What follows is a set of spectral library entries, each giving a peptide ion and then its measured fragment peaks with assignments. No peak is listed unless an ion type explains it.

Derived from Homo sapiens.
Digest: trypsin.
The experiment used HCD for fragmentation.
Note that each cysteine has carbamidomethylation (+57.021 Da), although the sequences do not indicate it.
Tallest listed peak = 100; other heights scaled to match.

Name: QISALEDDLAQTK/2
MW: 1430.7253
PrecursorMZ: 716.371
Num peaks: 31
129.103 18 y1-H2O
147.113 10 y1
159.077 5 int SA
185.129 5 int AL
201.124 6 int IS
214.155 100 a2
224.140 16 b2-H2O
225.124 6 b2-NH3
242.150 27 b2
243.134 6 int LE
248.161 24 y2
311.172 10 b3-H2O
312.156 27 b3-NH3
329.183 5 b3
358.210 6 y3-H2O
359.194 16 y3-NH3
376.220 18 y3
382.209 14 b4-H2O
383.193 38 b4-NH3
400.220 6 b4
447.256 23 y4
496.277 4 b5-NH3
560.340 21 y5
675.372 18 y6
707.365 64 precursor-H2O 2+
790.395 37 y7
901.426 6 y8-H2O
919.437 66 y8
1032.520 45 y9
1103.560 17 y10
1190.591 77 y11
Posterior probability: 99%

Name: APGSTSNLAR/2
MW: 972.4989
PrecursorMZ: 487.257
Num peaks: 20
127.087 2 int PG-CO
141.103 30 a2
155.082 12 int PG
169.098 10 b2
175.120 4 y1
226.120 2 b3
242.114 8 int PGS
246.157 3 y2
313.150 2 b4
322.180 2 y6-H2O 2+
442.734 18 y9-H2O 2+
451.739 89 y9 2+
473.283 5 y4
478.252 3 precursor-H2O 2+
560.316 19 y5
661.364 15 y6
748.397 20 y7
787.407 6 y8-H2O
805.417 100 y8
902.471 9 y9
Posterior probability: 99%

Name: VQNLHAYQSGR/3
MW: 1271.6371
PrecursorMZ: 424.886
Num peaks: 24
136.076 6 immonium Y
175.119 26 y1
181.109 6 int HA-CO
200.139 14 a2
209.104 12 int HA
211.108 15 b2-NH3
228.135 20 b2
232.141 6 y2
243.109 11 int QN
251.151 8 int LH
296.665 8 b5 2+
319.173 19 y3
365.194 13 int NLH
409.699 80 y7 2+
447.230 18 y4
514.751 12 y9-NH3 2+
523.263 30 y9 2+
578.287 44 y10-H2O 2+
578.780 100 y10-NH3 2+
587.291 16 y10 2+
610.294 61 y5
681.332 97 y6
818.391 49 y7
931.474 10 y8
Posterior probability: 99%